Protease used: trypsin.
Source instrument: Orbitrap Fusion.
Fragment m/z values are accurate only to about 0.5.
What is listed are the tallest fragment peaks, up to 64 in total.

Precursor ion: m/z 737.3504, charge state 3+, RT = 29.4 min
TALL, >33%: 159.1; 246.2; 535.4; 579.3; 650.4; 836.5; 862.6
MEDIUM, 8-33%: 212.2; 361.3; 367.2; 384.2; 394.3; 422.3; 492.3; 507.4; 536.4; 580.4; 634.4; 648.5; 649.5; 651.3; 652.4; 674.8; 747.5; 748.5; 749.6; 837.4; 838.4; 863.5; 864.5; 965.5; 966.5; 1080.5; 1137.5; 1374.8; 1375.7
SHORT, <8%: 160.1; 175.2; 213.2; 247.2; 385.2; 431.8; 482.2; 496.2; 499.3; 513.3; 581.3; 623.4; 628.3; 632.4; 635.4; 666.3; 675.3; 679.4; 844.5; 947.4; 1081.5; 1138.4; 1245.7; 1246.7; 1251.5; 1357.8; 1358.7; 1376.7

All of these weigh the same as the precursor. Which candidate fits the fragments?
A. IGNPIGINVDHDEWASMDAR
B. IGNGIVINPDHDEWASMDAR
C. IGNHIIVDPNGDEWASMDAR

Option: C; peptide: IGNHIIVDPNGDEWASMDAR. Count the b and y ions that match: 13 for A, 13 for B and 22 for C.

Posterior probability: 99%
Ions assigned:
y1 175.2
y2 246.2
y3 361.3
y4 492.3
y5 579.3
y6 650.4
y7 836.5
y8 965.5
y9 1080.5
y10 1137.5
y11 1251.5
y12(2+) 674.8
b4 422.3
b5 535.4
b6 648.5
b7 747.5
b8 862.6
b8(2+) 431.8
b12 1245.7
b12(2+) 623.4
b13 1374.8
y6-18 632.4
y8-18 947.4
b8-18 844.5
b13-17 1357.8
a4 394.3
a5 507.4
imm. W 159.1
b5 13C 536.4
y5 13C 580.4
b6 13C 649.5
y6 13C 651.3
b7 13C 748.5
y7 13C 837.4
b8 13C 863.5
y8 13C 966.5
y9 13C 1081.5
y10 13C 1138.4
b12 13C 1246.7
b13-17 13C 1358.7
b13 13C 1375.7